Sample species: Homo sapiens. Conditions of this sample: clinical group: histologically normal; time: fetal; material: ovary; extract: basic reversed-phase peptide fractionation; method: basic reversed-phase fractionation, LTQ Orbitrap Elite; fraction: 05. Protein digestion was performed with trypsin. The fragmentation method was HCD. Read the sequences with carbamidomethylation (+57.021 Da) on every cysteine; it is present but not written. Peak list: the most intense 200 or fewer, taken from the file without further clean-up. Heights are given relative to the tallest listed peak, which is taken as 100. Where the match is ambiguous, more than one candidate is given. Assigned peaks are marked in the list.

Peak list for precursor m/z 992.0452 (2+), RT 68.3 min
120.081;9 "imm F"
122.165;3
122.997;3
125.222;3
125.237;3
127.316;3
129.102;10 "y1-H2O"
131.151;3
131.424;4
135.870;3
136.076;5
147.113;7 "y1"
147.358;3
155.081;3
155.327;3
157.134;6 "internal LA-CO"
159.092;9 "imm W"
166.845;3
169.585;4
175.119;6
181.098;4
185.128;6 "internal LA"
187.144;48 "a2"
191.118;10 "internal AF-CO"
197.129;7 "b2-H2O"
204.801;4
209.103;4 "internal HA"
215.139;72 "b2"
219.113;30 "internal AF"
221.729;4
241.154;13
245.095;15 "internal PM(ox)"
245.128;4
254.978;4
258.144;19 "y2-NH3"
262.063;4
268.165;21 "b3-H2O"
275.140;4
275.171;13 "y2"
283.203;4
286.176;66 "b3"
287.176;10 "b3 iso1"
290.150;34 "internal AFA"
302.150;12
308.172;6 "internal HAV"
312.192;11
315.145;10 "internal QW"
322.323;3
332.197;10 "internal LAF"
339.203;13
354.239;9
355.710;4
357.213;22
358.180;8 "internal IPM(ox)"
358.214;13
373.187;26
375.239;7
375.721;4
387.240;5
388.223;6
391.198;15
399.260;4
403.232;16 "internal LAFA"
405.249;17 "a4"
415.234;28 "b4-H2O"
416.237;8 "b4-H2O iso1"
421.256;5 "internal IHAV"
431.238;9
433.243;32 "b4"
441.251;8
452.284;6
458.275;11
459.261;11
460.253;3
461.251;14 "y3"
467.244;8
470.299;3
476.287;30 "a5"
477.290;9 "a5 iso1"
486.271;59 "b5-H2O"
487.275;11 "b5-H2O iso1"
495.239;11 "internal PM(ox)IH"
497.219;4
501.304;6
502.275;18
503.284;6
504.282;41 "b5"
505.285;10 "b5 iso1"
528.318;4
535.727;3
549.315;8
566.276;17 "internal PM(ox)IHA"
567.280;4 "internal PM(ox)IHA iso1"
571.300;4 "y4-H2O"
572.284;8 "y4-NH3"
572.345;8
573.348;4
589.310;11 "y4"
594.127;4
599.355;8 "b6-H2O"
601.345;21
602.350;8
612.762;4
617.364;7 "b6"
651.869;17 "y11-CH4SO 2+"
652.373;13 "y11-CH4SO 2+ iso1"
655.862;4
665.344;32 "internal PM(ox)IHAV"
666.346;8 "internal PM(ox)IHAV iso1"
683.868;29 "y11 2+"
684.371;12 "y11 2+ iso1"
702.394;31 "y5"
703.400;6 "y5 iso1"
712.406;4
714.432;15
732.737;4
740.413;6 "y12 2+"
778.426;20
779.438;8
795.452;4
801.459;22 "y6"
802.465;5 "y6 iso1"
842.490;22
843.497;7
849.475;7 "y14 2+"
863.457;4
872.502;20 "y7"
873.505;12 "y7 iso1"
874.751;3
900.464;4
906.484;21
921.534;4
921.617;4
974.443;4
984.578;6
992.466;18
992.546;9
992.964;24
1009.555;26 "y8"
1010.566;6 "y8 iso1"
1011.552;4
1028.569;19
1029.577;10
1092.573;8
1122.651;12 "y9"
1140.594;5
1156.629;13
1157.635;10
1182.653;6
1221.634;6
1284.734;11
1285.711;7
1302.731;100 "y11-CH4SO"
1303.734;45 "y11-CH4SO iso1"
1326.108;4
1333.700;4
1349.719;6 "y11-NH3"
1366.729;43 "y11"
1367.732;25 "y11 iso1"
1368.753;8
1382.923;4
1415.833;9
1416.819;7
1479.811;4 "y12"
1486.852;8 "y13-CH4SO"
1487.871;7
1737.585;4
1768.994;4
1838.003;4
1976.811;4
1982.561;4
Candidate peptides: {"TLAFAIPM(ox)IHAVLQWQK": "almost certain"}
Mods: oxidation on M8; Molecular formula: C94H147N23O22S; Calculated mass: 1982.0812 Da; Intensity explained: 63%; Backbone bonds with an ion: 14 of 16; From protein: ATP-dependent RNA helicase DDX24 (DDX24, Q9GZR7); Location: 244-260; Taxon: Homo sapiens